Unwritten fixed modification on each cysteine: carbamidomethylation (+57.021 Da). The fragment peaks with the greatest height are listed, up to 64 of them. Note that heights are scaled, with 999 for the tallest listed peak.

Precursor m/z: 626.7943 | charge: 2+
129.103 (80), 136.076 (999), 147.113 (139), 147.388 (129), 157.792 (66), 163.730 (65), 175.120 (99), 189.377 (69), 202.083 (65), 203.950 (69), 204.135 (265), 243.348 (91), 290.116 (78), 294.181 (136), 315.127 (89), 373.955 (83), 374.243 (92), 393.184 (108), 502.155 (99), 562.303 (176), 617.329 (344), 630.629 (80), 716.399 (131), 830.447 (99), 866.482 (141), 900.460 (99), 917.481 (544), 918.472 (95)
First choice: DGYSNVNEAVGK (confidence 99%)
PTMs: none | Elemental formula: C52H81N15O21 | Precursor mass error: +0.7 ppm | Explained intensity: 63% | Backbone bonds with an ion: 7 of 11 | Protein: Dihydroorotate dehydrogenase (quinone), mitochondrial (LOC113497949, A0A7E5VZR1) | Precursor neutral mass: 1251.574 Da
Ions assigned: 147.113 y_1+, 204.135 y_2+, 374.243 y_4+, 617.329 y_6+, 716.399 y_7+, 830.447 y_8+, 917.481 y_9+, 129.103 y_1-H2O+, 900.460 y_9-NH3+, 202.083 internal SN, 136.076 immonium Y

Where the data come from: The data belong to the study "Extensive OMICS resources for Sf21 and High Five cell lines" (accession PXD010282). The study covers Spodoptera frugiperda and Trichoplusia ni. Recorded for this sample: strain: High Five; material: cells; extract: tryptic peptides, high pH reversed-phase prefractionated; method: MaxQuant Andromeda peak list, HCD FTMS. Proteins were subjected to digestion with trypsin. Peaks come from MaxQuant's processed lists, in which most multiply charged fragments are given as 1+.